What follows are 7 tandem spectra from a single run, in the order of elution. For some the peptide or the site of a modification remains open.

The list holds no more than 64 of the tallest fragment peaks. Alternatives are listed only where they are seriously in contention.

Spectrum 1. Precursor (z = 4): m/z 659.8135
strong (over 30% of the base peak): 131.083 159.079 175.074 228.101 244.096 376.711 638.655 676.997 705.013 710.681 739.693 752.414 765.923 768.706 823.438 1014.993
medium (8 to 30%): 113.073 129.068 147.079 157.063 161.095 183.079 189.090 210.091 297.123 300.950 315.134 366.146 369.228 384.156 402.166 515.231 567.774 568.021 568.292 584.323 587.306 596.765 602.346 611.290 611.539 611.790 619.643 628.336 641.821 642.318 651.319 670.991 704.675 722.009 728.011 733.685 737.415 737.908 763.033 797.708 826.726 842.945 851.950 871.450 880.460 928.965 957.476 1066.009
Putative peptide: no confident match

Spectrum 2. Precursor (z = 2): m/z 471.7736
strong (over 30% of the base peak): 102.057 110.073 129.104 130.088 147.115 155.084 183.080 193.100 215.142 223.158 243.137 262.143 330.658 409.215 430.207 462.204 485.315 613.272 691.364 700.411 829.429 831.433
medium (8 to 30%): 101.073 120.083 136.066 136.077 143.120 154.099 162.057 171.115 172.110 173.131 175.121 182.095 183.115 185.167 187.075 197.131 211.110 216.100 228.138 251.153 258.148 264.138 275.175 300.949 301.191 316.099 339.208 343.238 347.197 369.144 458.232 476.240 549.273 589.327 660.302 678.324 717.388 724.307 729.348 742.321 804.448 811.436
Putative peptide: LESQPIQK
Confidence: possible
Alternatives: LESQPLQK (possible)
Mass alone cannot separate the I and L versions.
Fragment matches (best match): [(101.073, "imm. Q"), (102.057, "imm. E"), (129.104, "y1-H2O"), (130.088, "y1-NH3"), (147.115, "y1"), (215.142, "a2"), (243.137, "b2"), (258.148, "y2-NH3"), (275.175, "y2"), (339.208, "int QPI"), (458.232, "b4"), (485.315, "y4"), (700.411, "y6"), (811.436, "y7-H2O")]
Apparently also in the isolation window: LNQIEAEK, 2+, precursor 472.76. Ions: b2 228.138, y3 347.197, y4 476.240, y5 589.327, y6 717.388, y7 831.433

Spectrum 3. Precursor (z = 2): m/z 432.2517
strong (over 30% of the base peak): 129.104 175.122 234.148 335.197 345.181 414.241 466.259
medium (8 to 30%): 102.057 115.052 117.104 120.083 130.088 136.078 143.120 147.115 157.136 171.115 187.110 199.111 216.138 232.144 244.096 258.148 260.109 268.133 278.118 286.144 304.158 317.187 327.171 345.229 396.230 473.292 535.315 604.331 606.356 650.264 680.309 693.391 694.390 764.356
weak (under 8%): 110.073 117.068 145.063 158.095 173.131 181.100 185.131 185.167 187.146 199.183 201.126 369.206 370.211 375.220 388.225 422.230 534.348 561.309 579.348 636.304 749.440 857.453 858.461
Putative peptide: unassigned

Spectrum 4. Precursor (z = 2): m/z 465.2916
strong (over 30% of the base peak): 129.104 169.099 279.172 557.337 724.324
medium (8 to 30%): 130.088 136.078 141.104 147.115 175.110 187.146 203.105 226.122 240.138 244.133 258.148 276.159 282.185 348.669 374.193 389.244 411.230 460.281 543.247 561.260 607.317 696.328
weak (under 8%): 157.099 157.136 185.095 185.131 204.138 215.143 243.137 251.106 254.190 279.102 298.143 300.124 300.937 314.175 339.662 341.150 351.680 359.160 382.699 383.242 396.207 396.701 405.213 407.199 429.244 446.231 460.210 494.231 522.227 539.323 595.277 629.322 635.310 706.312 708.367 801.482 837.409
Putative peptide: KEVLALEK
Confidence: likely
Alternatives: KEAIVEIK (unlikely)
Another sequence also explains some of the peaks.
Fragment matches (best match): [(129.104, "y1-H2O"), (130.088, "y1-NH3"), (147.115, "y1"), (240.138, "b2-H2O"), (258.148, "b2"), (276.159, "y2"), (314.175, "int ALE"), (389.244, "y3"), (460.281, "y4"), (801.482, "y7")]

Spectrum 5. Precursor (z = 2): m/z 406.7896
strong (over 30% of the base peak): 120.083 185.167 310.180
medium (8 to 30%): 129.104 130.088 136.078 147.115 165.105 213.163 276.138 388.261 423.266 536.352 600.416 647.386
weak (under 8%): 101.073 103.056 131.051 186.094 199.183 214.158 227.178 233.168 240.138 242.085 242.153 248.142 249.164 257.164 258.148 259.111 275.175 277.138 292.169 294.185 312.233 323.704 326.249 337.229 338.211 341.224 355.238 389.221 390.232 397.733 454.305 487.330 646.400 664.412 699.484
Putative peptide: LVIVIQK
Confidence: confident
Theoretical neutral mass: 811.5531 Da
Fragment matches: [(101.073, "imm. Q"), (129.104, "y1-H2O"), (130.088, "y1-NH3"), (147.115, "y1"), (185.167, "a2"), (213.163, "b2"), (257.164, "y2-H2O"), (258.148, "y2-NH3"), (275.175, "y2"), (312.233, "int VIV"), (326.249, "b3"), (341.224, "int VIQ"), (388.261, "y3"), (454.305, "int IVIQ"), (487.330, "y4"), (600.416, "y5"), (699.484, "y6")]

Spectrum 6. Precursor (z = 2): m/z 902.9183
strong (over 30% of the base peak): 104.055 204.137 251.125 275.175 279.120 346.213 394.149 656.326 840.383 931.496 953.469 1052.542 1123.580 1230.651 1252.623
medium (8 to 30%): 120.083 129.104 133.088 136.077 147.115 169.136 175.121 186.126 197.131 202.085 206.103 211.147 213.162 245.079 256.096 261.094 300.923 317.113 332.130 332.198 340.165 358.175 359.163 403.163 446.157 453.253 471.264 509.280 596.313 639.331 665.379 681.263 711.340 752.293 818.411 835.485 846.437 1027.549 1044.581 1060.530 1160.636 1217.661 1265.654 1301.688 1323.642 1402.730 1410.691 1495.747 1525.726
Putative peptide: unassigned

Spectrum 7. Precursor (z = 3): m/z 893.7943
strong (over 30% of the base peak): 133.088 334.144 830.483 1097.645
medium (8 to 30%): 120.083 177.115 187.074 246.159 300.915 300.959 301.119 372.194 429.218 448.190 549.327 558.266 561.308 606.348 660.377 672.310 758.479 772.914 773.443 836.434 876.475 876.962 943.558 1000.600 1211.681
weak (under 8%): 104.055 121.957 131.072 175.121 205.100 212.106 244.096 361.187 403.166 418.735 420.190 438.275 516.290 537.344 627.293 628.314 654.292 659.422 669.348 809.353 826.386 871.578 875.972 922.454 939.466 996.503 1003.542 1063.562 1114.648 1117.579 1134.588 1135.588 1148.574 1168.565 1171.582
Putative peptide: unknown

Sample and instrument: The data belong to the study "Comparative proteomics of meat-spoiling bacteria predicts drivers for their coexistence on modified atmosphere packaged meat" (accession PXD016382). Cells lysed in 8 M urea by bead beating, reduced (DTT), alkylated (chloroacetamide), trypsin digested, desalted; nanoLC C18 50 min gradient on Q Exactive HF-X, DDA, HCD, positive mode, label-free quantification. Sample details: material: bacterial cells; medium: meat simulation medium; time: exponential growth phase. Enzymatic digestion was performed using trypsin. Fragmentation was carried out by HCD, with Q Exactive HF-X as the instrument.